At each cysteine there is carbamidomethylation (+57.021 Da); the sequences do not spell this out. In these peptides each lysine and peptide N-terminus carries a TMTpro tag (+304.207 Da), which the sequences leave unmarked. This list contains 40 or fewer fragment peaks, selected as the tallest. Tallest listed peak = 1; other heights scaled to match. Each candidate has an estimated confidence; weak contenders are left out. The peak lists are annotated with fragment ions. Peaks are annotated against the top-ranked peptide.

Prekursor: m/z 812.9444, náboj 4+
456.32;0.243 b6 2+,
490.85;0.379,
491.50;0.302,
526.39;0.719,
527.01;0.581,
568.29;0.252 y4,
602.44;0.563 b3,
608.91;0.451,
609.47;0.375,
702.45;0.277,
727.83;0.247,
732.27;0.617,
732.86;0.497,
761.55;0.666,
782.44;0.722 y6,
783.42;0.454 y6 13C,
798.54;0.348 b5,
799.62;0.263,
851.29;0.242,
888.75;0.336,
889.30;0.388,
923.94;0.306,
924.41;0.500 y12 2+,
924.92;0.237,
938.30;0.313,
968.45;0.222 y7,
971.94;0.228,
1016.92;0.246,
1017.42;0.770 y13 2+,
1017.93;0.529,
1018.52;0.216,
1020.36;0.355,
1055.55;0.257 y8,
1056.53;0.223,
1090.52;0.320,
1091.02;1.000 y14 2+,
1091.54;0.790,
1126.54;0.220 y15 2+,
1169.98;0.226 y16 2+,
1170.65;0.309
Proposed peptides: {"LLAPVLSAFWDEDKSWTLETYR": "99%"}
PTMs: only the fixed ones | Chemical formula: C140[13C]14H232N30[15N]4O42 | Monoisotopic mass: 3247.7414 Da | Matched intensity: 36% | Bonds covered: 11 of 21 | Neutral mass: 3247.748 Da | Order not fixed by the main ion series: L1-A3, P4-V5, D11-K14, T17-L18, E19-R22

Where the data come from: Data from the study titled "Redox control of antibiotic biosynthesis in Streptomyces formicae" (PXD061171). Organism(s): Streptomyces formicae. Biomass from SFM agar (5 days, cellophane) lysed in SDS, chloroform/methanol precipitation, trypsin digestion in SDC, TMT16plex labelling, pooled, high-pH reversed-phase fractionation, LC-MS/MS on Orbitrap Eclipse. The sample: material: whole-cell biomass; medium: SFM agar; time: 5 days growth. The protease used was trypsin. Mass spectrometer: Orbitrap Eclipse. Fragmentation method: CID. The fragment scans are low resolution (about ±0.5 m/z).